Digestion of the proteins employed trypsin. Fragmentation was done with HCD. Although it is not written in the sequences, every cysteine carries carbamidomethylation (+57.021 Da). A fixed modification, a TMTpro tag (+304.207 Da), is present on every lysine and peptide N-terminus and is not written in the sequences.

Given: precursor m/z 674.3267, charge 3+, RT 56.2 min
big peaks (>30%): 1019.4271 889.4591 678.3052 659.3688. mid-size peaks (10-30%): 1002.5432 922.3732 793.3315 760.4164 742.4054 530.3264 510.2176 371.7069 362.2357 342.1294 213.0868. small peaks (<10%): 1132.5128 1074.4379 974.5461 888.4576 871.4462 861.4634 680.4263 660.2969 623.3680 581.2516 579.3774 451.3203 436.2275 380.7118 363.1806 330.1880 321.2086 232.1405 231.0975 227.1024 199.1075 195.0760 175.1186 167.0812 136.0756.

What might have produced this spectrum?
GPAETELPEDPSMMGR (confidence 99%)

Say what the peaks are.
  175.1186 y1 +R
  232.1405 y2 +G
  363.1806 y3 +M
  581.2516 y5 +SM
  678.3052 y6 +P
  793.3315 y7 +D
  922.3732 y8 +E
  1019.4271 y9 +P
  510.2176 y9++
  1132.5128 y10 +L
  362.2357 b1 +G
  530.3264 b3 +PA
  659.3688 b4 +E
  760.4164 b5 +T
  889.4591 b6 +E
  1002.5432 b7 +L
  660.2969 y6-H2O
  742.4054 b5-H2O
  871.4462 b6-H2O
  861.4634 a6
  974.5461 a7
  199.1075 int(PE-CO)
  213.0868 int(DP)
  227.1024 int(PE)
  231.0975 int(ET)
  342.1294 int(PED)